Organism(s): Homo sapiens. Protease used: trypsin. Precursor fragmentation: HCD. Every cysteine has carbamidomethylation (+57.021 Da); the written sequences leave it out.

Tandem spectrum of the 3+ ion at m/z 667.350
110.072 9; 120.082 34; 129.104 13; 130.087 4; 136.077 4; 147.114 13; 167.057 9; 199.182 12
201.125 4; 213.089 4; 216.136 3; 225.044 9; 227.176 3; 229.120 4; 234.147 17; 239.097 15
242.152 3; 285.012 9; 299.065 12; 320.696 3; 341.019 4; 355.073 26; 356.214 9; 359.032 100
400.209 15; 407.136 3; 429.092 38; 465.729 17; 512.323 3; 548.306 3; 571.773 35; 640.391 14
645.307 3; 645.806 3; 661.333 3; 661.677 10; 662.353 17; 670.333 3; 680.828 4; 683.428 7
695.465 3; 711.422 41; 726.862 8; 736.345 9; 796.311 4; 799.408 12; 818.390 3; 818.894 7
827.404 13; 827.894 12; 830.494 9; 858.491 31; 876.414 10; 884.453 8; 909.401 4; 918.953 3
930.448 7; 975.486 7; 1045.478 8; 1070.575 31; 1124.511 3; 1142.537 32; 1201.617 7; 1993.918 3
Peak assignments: {"147.114": "y1 +K", "234.147": "y2 +S", "548.306": "y5 +SNI", "662.353": "y6 +N", "799.408": "y7 +H", "400.209": "y7(2+)", "930.448": "y8 +M", "465.729": "y8(2+)", "1045.478": "y9 +D", "1142.537": "y10 +P", "571.773": "y10(2+)", "645.307": "y11(2+) +F", "680.828": "y12(2+) +A", "726.862": "b12(2+)", "827.404": "b14(2+) +SN", "129.104": "y1-H2O", "130.087": "y1-NH3", "216.136": "y2-H2O", "1124.511": "y10-H2O", "736.345": "y13-H2O(2+)", "661.333": "b11-NH3(2+)", "818.894": "b14-NH3(2+)", "918.953": "b16-NH3(2+)", "661.677": "p-NH3(3+)", "110.072": "imm H", "120.082": "imm F", "645.806": "y11(2+) isotope"}
Best candidate: RKILQ(deam)AFPDMHNSNISK
Assignment confidence: 75%
Competing matches: RKILQAFPDMHNSNISK picked at isotope +1 - 10%
The 1 Da shift has two readings: isotope or deamidation.
Precursor neutral mass: 1999.028 Da